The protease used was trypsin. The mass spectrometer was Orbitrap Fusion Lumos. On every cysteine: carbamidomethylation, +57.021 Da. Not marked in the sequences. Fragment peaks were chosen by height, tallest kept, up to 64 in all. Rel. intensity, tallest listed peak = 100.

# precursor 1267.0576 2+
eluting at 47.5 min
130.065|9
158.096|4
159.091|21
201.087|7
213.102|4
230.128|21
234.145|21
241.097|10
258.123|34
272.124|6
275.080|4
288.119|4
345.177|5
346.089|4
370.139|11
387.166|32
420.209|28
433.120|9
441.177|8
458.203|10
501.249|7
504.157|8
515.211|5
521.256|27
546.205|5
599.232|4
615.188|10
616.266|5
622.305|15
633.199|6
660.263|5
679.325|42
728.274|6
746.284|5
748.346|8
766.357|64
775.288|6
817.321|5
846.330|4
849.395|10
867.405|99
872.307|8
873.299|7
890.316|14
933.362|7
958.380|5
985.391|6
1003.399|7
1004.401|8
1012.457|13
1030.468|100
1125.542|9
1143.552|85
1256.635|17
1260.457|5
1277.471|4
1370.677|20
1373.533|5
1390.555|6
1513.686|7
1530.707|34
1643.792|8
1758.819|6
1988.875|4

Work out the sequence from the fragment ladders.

The precursor sits at m/z 1267.0576 with charge 2+, so the neutral mass is 2532.101 Da.

The y-ion series, read from the C-terminus, with a start of 19.018 (water plus a proton):
y2 234.145: +215.127 = tentatively K + S, order unknown
y ion 420.209: +186.064 = tentatively W, or A + D, or E + G, order unknown
y ion 521.256: +101.047 = T
y ion 622.305: +101.049 = T
y ion 679.325: +57.020 = G
y ion 766.357: +87.032 = S
y ion 867.405: +101.048 = T
y ion 1030.468: +163.063 = Y
y ion 1143.552: +113.084 = L/I
y ion 1256.635: +113.083 = L/I
y ion 1370.677: +114.042 = N
y ion 1530.707: +160.030 = C(+57.02)
y ion 1643.792: +113.085 = L/I
y ion 1758.819: +115.027 = D
y ion 1988.875: +230.056 = a gap consistent with D + D
End of the y ladder to MH+: 544.23 = unidentified residues

Starting from a proton (1.007), the b series reads from the N-terminus:
b2 258.123: +257.116 = tentatively A + W, or E + Q, order unknown
b3 387.166: +129.043 = E
b4 458.203: +71.037 = A
b6 660.263: +202.060 = tentatively A + M, or D + S, order unknown
b7 775.288: +115.025 = D
b8 890.316: +115.028 = D
b9 1003.399: +113.083 = L/I
b11 1277.471: +274.072 = tentatively C(+57.02) + N, order unknown
b12 1390.555: +113.084 = L/I

Across the two ladders, b 458.203 to the complement of y 1988.875: 87.04 = S
Across the two ladders, b 660.263 to the complement of y 1988.875: 115.02 = D

The steps fix [257.116 Da]EASDDDLCNLLYTSGTT[186.064 Da][215.127 Da], where a mass stands for residues that they leave open. L = Leu or Ile.

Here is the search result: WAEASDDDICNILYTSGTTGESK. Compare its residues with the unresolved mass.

257.116: WA, 257.116 by calculation
186.064: GE, 186.064 by calculation
215.127: SK, 215.127 by calculation
The peptide's calculated mass is 2532.096 Da.

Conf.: 99%
Assigned peaks: 1030.468 y10; 867.405 y9; 1143.552 y11; 766.357 y8; 679.325 y7; 1530.707 y14; 258.123 b2; 387.166 b3; 420.209 y4; 521.256 y5; 230.128 a2; 159.091 imm. W; 234.145 y2; 1370.677 y13; 1256.635 y12; 622.305 y6; 890.316 b8; 1012.457 y10-H2O; 849.395 y9-H2O; 458.203 b4; 1125.542 y11-H2O; 433.120 int(SDDD); 1004.401 b9 iso1; 1643.792 y15; 872.307 b8-H2O; 748.346 y8-H2O; 1003.399 b9; 201.087 int(AE); 1513.686 y14-NH3; 501.249 int(ICNI); 272.124 int(AEA); 985.391 b9-H2O; 775.288 b7; 1758.819 y16; 1390.555 b12; 1373.533 b12-NH3; 345.177 y3-H2O; 1260.457 b11-NH3; 660.263 b6; 275.080 int(CN); 1277.471 b11; 288.119 int(EAS); 346.089 int(DDD); 1988.875 y18